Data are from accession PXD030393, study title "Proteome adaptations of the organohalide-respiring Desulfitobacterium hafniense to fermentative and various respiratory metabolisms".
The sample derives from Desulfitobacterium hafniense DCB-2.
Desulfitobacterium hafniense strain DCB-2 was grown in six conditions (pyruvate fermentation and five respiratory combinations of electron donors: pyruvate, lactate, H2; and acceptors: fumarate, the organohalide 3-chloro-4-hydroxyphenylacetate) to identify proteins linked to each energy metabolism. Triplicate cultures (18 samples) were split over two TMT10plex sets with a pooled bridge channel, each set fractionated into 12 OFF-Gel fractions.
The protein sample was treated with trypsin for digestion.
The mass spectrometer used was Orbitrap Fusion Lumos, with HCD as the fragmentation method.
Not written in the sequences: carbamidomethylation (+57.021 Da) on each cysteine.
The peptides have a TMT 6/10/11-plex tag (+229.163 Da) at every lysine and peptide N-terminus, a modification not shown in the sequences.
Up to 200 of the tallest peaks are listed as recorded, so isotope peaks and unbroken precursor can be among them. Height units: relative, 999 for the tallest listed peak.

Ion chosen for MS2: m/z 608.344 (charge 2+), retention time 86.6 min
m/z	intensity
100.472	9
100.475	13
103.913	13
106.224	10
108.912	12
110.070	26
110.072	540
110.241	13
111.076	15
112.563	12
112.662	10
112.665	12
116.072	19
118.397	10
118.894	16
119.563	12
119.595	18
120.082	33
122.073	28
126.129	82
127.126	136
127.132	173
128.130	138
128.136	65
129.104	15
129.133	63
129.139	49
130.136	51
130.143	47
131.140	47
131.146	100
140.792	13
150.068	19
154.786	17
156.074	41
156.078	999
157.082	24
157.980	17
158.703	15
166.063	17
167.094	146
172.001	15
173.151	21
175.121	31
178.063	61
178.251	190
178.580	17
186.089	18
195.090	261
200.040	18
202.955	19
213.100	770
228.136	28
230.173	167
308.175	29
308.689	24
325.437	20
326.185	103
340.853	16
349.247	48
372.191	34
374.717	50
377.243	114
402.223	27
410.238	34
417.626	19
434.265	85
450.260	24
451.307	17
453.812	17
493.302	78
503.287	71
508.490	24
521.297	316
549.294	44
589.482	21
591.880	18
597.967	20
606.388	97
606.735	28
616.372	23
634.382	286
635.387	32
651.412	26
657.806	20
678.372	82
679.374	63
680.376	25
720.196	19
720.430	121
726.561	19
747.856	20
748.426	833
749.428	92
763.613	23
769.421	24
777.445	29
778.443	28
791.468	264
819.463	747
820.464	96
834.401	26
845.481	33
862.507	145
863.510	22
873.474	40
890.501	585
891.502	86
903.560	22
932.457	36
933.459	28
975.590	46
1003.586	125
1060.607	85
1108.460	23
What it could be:
- FGSLNAAIGH [very strong]
Formula: C52[13C]4H87N14[15N]O15
Calculated mass: 1214.6611 Da
Intensity explained: 82%
Bonds covered: 9 of 9
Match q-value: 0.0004
From protein: Cobalamin synthesis protein P47K (Dhaf_1916, B8FR41)
Location: 262-271
Fragment matches: 156.078 y(1) +H, 213.100 y(2) +G, 326.185 y(3) +I, 377.243 b(1) +F, 434.265 b(2) +G, 521.297 b(3) +S, 634.382 b(4) +L, 748.426 b(5) +N, 819.463 b(6) +A, 890.501 b(7) +A, 1003.586 b(8) +I, 1060.607 b(9) +G, 195.090 y(2)-H2O, 308.175 y(3)-H2O, 503.287 b(3)-H2O, 616.372 b(4)-H2O, 873.474 b(7)-NH3, 349.247 a(1), 493.302 a(3), 606.388 a(4), 720.430 a(5), 791.468 a(6), 862.507 a(7), 975.590 a(8), 186.089 internal NA, 228.136 internal LN, 372.191 internal GSLN, 110.072 immonium H, 120.082 immonium F, 230.173 cleaved tag, 126.129 tag reporter, 127.126 tag reporter, 127.132 tag reporter, 128.130 tag reporter, 128.136 tag reporter, 129.133 tag reporter, 129.139 tag reporter, 130.136 tag reporter, 130.143 tag reporter, 131.140 tag reporter, 131.146 tag reporter, 111.076 immonium H isotope, 157.082 y(1) isotope, 635.387 b(4) isotope, 749.428 b(5) isotope, 820.464 b(6) isotope, 863.510 a(7) isotope, 891.502 b(7) isotope